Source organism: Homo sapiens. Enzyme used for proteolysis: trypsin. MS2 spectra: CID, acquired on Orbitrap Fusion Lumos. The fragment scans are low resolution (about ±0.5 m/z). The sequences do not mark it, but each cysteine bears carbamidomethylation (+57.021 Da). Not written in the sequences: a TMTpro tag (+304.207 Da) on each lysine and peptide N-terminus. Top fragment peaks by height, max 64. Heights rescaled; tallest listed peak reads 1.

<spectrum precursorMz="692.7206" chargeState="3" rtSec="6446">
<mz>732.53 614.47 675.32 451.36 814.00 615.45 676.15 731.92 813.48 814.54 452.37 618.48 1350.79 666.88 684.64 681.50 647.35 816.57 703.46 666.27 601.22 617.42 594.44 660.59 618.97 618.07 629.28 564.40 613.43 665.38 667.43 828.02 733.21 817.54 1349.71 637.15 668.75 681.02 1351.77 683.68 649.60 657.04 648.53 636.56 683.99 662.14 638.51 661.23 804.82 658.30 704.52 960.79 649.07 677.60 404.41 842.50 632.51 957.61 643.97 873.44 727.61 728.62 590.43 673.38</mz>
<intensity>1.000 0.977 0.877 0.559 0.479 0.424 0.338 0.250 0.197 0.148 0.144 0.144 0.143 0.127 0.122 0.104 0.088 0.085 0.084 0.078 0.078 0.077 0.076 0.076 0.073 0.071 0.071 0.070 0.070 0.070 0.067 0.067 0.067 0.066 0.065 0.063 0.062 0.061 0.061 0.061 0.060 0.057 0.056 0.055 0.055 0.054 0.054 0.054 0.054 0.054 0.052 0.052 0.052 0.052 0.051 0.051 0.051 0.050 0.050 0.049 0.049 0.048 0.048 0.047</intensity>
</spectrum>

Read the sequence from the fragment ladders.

The precursor's neutral mass is 2075.140 Da, given m/z 692.7206 and charge 3+.

y series (read from the C-terminus; start 19.018, water plus a proton):
y1 451.36: +432.34 = K(+304.21)
y2 614.47: +163.11 = Y
y3 727.61: +113.14 = L/I
y4 842.50: +114.89 = D
From the last y ion to the whole peptide (MH+): 1233.65 = an unassigned stretch

The b-ion series, read from the N-terminus, with a start of 1.007 (one proton):
b1 404.41: +403.40 = V with the terminal +304.21
b2 590.43: +186.02 = W
b3 703.46: +113.03 = L/I
b4 816.57: +113.11 = L/I
b(n) 1349.71: +533.14 = perhaps K(+304.21) + T (order unknown)
Gap from the last b ion to MH+ - H2O: 708.43 = an unassigned stretch

b 816.57 plus y 842.50 differs from the neutral mass plus two protons by 418.08 = an unassigned stretch

That gives VWLL(418.08 Da)DLYK; these steps do not settle the rest. L is written for L/I.

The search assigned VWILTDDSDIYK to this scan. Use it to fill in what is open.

418.08: TDDS, 418.134 by calculation
Its calculated mass is 2075.144 Da, and the precursor gives 2075.140.

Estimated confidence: 0.99
Peak assignments: 404.41 is b1, 451.36 is y1, 452.37 is y1 M+1, 590.43 is b2, 614.47 is y2, 615.45 is y2 M+1, 618.07 is b8 2+, 675.32 is b9 2+ or a3, 703.46 is b3, 727.61 is y3, 731.92 is b10 2+, 813.48 is b11 2+, 816.57 is b4, 842.50 is y4, 1349.71 is b9